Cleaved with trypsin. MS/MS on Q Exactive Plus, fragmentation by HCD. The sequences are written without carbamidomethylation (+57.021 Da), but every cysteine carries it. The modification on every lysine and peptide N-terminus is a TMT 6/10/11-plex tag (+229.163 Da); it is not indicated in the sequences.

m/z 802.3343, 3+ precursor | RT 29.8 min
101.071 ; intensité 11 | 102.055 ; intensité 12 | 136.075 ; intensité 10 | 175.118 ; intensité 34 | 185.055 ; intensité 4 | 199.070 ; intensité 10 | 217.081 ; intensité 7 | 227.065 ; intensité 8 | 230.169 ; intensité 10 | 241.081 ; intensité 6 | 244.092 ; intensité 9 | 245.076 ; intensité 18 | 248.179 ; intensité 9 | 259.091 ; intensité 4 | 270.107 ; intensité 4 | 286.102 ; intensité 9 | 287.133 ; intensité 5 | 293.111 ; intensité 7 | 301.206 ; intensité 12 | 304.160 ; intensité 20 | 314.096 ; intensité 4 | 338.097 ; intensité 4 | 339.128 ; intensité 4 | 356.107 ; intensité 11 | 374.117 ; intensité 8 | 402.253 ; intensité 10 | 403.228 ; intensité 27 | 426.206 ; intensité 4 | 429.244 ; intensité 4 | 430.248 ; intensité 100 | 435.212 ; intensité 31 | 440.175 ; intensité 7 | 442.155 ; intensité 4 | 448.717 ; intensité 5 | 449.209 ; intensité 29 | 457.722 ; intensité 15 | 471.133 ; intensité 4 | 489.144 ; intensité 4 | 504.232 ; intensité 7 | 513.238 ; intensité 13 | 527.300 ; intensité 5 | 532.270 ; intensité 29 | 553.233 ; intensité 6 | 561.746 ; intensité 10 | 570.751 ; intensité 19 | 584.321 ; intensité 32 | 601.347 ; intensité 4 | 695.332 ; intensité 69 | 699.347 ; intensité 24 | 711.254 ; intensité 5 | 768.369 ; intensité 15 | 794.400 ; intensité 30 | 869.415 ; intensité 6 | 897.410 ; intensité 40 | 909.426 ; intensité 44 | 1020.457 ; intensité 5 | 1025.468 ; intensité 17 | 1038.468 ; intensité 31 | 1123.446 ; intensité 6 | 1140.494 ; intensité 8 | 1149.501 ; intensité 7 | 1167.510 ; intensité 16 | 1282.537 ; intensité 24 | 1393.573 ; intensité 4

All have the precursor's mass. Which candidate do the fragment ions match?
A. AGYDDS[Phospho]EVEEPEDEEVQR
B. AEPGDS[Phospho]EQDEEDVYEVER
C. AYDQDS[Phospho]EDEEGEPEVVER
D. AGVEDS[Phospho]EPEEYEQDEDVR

Best fit: B

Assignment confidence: 99%
Peak annotations:
175.118: y_1+ +R
304.160: y_2+ +E
403.228: y_3+ +V
532.270: y_4+ +E
695.332: y_5+ +Y
794.400: y_6+ +V
909.426: y_7+ +D
1038.468: y_8+ +E
1167.510: y_9+ +E
1282.537: y_10+ +D
301.206: b_1+ +A
430.248: b_2+ +E
527.300: b_3+ +P
584.321: b_4+ +G
699.347: b_5+ +D
1123.446: b_8+ +S[Phospho]EQ
287.133: y_2-NH3+
1020.457: y_8-H2O+
1149.501: y_9-H2O+
1393.573: y_11-NH3+
768.369: b_6-H3PO4+
897.410: b_7-H3PO4+
1025.468: b_8-H3PO4+
1140.494: b_9-H3PO4+
402.253: a_2+
217.081: internal-DE-CO
227.065: internal-DE-H2O
241.081: internal-EE-H2O
244.092: internal-QD
245.076: internal-DE
259.091: internal-EE
270.107: internal-PGD
293.111: internal-YE
356.107: internal-DEE-H2O
374.117: internal-DEE
489.144: internal-DEED
101.071: immonium Q
102.055: immonium E
136.075: immonium Y
230.169: whole tag